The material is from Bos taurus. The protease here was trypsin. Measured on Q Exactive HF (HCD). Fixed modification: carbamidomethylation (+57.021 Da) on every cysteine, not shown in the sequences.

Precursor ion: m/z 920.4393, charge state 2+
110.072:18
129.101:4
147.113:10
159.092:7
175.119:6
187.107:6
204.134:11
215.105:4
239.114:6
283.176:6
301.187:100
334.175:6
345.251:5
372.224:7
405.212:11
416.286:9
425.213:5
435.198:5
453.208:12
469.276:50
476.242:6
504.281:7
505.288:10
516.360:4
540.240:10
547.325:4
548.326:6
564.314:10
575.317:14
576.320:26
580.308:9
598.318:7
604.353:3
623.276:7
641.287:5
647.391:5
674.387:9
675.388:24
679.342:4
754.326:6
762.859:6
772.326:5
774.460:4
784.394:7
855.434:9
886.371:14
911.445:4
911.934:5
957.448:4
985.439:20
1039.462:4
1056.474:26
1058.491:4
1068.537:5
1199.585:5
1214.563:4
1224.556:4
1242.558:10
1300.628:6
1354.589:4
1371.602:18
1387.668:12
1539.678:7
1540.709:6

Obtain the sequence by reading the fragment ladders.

Converting the precursor at m/z 920.4393 (2+) to neutral mass gives 1838.864 Da.

y ladder, starting at 19.018 for water plus a proton, read from the C-terminus:
y1 147.113: +128.095 = K
y2 204.134: +57.021 = G
y3 301.187: +97.053 = P
y4 372.224: +71.037 = A
y5 469.276: +97.052 = P
y6 598.318: +129.042 = E
y7 784.394: +186.076 = W
y8 855.434: +71.040 = A
y10 1068.537: +213.103 = a gap that may be G + R, or N + V (this step gives no order)
y11 1199.585: +131.048 = M
y12 1300.628: +101.043 = T
y13 1387.668: +87.040 = S
What is left from the last y ion to MH+: 452.20 = an open gap

Start at 1.007 (a proton) and follow the b series from the N-terminus:
b2 215.105: +214.098 = a gap that may be D + V (this step gives no order)
b4 453.208: +238.103 = a gap that may be H + T (this step gives no order)
b5 540.240: +87.032 = S
b6 641.287: +101.047 = T
b7 772.326: +131.039 = M
b8 886.371: +114.045 = N
b9 985.439: +99.068 = V
b10 1056.474: +71.035 = A
b11 1242.558: +186.084 = W
b12 1371.602: +129.044 = E
b14 1539.678: +168.076 = a gap that may be A + P (this step gives no order)
Going from the last b ion to the whole peptide (MH+ minus water): 282.18 = an open gap

These singly charged ions give only part of the sequence: (214.098 Da)(238.103 Da)STMNVAWEPAPGK.

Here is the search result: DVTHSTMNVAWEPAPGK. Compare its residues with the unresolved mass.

214.098: DV, 214.095 by calculation
238.103: TH, 238.107 by calculation
Calculated mass 1838.862 Da; observed 1838.864 Da.

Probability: 99%
Peak labels: 147.113: y1 +K, 204.134: y2 +G, 301.187: y3 +P, 372.224: y4 +A, 469.276: y5 +P, 598.318: y6 +E, 784.394: y7 +W, 855.434: y8 +A, 1068.537: y10 +NV, 1199.585: y11 +M, 1300.628: y12 +T, 1387.668: y13 +S, 762.859: y14++ +H, 215.105: b2 +DV, 453.208: b4 +TH, 540.240: b5 +S, 641.287: b6 +T, 772.326: b7 +M, 886.371: b8 +N, 985.439: b9 +V, 1056.474: b10 +A, 1242.558: b11 +W, 1371.602: b12 +E, 1539.678: b14 +PA, 129.101: y1-H2O, 283.176: y3-H2O, 580.308: y6-H2O, 435.198: b4-H2O, 623.276: b6-H2O, 754.326: b7-H2O, 1039.462: b10-NH3, 1224.556: b11-H2O, 1354.589: b12-NH3, 187.107: a2, 425.213: a4, 957.448: a9, 1214.563: a11, 911.934: precursor-NH3++, 239.114: int(TH), 110.072: imm H, 159.092: imm W